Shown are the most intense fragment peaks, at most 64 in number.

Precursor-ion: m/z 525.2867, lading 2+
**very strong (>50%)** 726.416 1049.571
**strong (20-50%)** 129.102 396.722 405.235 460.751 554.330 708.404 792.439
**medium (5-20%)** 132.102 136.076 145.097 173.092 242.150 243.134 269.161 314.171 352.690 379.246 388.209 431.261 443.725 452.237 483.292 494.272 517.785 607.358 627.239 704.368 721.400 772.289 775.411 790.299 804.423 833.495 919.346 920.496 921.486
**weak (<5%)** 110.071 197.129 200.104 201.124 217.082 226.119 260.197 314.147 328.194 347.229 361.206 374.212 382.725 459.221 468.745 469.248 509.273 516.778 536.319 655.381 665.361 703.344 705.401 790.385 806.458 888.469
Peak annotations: 132.102 y(1) | 217.082 b(2) | 260.197 y(2) | 347.229 y(3) | 459.221 b(4) | 516.778 parent-NH3++ | 703.344 b(6) | 705.401 y(6) | 790.385 b(7) | 833.495 y(7) | 1049.571 parent
Candidates: {"SEKNMISKL": 0.90}
Error: +0.2 ppm | Bonds covered: 6 of 8 | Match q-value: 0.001 | Neutral mass: 1048.559 Da | Order not fixed by the main ion series: S1-E2, M5-I6

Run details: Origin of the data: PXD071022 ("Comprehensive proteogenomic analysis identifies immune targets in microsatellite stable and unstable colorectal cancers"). In terms of species, the sample is from Homo sapiens. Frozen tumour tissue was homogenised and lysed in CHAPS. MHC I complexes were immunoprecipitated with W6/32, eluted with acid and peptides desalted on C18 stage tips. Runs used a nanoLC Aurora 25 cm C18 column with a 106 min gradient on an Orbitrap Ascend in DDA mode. Protease: none. Instrument for these spectra: Orbitrap Ascend.